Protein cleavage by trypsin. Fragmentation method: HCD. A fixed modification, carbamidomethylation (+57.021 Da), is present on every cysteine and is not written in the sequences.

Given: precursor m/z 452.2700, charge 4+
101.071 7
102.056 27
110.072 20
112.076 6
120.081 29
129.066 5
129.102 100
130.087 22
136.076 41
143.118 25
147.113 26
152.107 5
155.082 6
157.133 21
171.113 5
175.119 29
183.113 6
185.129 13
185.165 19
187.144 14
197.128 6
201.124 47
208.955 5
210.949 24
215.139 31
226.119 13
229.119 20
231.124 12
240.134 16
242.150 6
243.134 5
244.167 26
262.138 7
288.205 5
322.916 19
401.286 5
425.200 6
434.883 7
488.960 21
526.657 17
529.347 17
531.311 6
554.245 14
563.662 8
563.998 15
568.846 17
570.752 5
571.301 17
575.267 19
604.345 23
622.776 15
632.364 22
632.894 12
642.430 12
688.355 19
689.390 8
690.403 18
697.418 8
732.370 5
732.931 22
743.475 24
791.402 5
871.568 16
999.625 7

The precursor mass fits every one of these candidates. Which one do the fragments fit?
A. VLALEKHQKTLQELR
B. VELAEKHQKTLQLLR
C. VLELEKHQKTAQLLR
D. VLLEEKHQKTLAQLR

B. How many b and y ions match? 2 for A, 15 for B, 6 for C and 2 for D.

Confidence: 99%
Assignments: 175.119 is y1, 288.205 is y2, 401.286 is y3, 529.347 is y4, 642.430 is y5, 743.475 is y6, 871.568 is y7, 999.625 is y8, 568.846 is y9++, 632.894 is y10++, 697.418 is y11++, 732.931 is y12++, 488.960 is y12+++, 526.657 is y13+++, 229.119 is b2, 201.124 is a2, 101.071 is immonium Q, 102.056 is immonium E, 110.072 is immonium H